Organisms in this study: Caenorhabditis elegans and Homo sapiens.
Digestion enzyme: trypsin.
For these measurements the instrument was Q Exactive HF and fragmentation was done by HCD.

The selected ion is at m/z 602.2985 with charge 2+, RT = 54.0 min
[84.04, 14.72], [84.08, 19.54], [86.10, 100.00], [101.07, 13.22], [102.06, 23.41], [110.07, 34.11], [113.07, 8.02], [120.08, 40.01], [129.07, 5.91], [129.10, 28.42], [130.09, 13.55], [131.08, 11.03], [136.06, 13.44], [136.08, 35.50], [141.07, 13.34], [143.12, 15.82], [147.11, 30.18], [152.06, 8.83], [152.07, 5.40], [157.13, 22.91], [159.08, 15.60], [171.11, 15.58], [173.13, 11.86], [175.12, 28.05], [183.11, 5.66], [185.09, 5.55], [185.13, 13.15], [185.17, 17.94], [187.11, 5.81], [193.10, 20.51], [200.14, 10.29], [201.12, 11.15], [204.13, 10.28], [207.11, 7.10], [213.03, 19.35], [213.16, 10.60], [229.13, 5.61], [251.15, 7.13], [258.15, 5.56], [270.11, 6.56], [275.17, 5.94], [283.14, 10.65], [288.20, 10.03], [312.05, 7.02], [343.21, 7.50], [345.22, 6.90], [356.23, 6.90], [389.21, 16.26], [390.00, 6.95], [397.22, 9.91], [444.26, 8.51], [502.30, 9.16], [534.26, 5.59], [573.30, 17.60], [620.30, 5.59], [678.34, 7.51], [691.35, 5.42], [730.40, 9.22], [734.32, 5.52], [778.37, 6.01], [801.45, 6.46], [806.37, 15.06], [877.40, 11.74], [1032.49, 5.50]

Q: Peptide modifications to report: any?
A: Modifications to report: none.

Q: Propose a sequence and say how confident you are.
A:
  GTEDADLINAGK (confidence 99%)

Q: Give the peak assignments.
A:
| m/z | ion |
|---|---|
| 84.04 | imm(E-H2O) |
| 84.08 | imm(K-NH3) |
| 86.10 | imm(L/I) |
| 102.06 | imm(E) |
| 129.10 | y1-H2O |
| 130.09 | y1-NH3 |
| 131.08 | a2 |
| 141.07 | b2-H2O |
| 147.11 | y1 |
| 159.08 | b2 |
| 187.11 | y2-NH3 |
| 204.13 | y2 |
| 258.15 | y3-NH3 |
| 270.11 | b3-H2O |
| 275.17 | y3 |
| 389.21 | y4 |
| 502.30 | y5 |
| 730.40 | y7 |
| 801.45 | y8 |